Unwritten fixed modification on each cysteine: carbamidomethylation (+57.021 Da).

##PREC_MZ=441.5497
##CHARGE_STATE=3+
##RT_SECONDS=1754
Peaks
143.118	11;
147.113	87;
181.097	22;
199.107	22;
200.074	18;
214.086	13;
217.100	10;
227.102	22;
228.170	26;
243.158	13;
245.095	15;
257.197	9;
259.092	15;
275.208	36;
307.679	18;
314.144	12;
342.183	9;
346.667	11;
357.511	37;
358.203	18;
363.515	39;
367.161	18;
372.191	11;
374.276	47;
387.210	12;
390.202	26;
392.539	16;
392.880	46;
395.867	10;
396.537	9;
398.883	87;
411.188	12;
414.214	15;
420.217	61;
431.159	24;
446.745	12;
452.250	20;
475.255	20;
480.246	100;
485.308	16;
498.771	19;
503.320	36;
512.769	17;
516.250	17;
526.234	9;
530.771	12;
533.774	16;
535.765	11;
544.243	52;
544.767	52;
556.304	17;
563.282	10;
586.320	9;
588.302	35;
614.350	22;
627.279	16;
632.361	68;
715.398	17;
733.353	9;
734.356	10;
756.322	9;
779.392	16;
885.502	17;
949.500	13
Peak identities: y1 (147.11); b2-CH4SO (181.10); a2 (217.10); y4-H2O 2+ (243.16); b2 (245.10); y2-H2O (257.20); y2 (275.21); y5-H2O 2+ (307.68); y6-CH4SO 2+ (358.20); b4-CH4SO (367.16); y3 (374.28); y6 2+ (390.20); y10 3+ (392.54); precursor-CH4SO 3+ (420.22); b4 (431.16); y7 2+ (446.75); y8 2+ (475.26); b5-CH4SO (480.25); y4-H2O (485.31); y4 (503.32); a5 (516.25); b5-H2O (526.23); y9-H2O 2+ (530.77); b5 (544.24); y10-CH4SO 2+ (556.30); y10 2+ (588.30); y5-H2O (614.35); b6-CH4SO (627.28); y5 (632.36); y6-CH4SO (715.40); b7-CH4SO (756.32); y6 (779.39); y8-CH4SO (885.50); y8 (949.50)
Possible sequences: {"M(ox)PEGLM(ox)EEVKK": "confident"}
PTMs: oxidation on M1 and oxidation on M6
Chemical formula: C55H95N13O20S2
Monoisotopic mass: 1321.6258 Da
Error: +1.1 ppm
Matched intensity: 60%
Bond coverage: 10 of 10
Stretches of unproven order: none

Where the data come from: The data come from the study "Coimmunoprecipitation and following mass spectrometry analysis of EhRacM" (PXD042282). Sampled organism(s): Entamoeba histolytica HM-1:IMSS. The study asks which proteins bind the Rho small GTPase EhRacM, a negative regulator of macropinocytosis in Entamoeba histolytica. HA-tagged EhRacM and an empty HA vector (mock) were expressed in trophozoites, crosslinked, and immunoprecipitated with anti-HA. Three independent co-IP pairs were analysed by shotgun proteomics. Experimental condition: strain: HM-1:IMSS; material: trophozoites; genotype: HA-EhRacM overexpression; treatment: DSP crosslinking; medium: BIS medium; extract: anti-HA co-immunoprecipitation eluate. Proteolytic enzyme: trypsin. Measurements were performed with Orbitrap Fusion Lumos as the instrument.